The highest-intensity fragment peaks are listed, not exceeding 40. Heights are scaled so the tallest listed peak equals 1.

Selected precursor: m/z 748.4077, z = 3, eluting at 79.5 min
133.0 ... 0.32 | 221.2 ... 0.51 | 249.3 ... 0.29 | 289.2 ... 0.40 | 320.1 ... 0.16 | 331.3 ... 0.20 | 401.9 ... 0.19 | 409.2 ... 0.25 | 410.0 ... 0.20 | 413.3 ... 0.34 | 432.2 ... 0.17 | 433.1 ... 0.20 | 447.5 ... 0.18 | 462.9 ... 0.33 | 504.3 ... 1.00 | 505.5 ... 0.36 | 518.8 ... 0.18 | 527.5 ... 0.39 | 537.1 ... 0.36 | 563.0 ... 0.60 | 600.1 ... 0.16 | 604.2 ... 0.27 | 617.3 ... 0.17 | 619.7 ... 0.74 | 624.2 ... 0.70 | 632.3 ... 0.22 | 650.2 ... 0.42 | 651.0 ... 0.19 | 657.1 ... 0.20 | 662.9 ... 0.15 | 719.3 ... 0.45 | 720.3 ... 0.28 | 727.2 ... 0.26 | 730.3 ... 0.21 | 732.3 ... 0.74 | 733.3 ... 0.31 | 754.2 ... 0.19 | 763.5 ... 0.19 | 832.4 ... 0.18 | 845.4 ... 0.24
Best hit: RAIEK(+43.01)LAVEALSSLDGDLSGR
Posterior probability: 0.50
Other possibilities: something unlisted 0.50
Interpreted peaks:
- b7(2+) or b11(3+), 413.3
- y4, 432.2
- b8(2+), 462.9
- b9(2+), 527.5
- b10(2+), 563.0
- y6, 604.2
- b11(2+), 619.7
- b12(2+), 662.9
- y7, 719.3
- y8, 832.4

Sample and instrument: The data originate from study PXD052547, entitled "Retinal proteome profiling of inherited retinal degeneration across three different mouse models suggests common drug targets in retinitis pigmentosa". The analysed material came from Mus musculus. Sample details: material: retina; genotype: RhoP23H/WT heterozygous; health: retinitis pigmentosa model (autosomal dominant). The proteins had been digested by trypsin. The measurements used Orbitrap Fusion Lumos as the mass spectrometer and HCD for fragmentation. The fragment scans are low resolution (about ±0.5 m/z).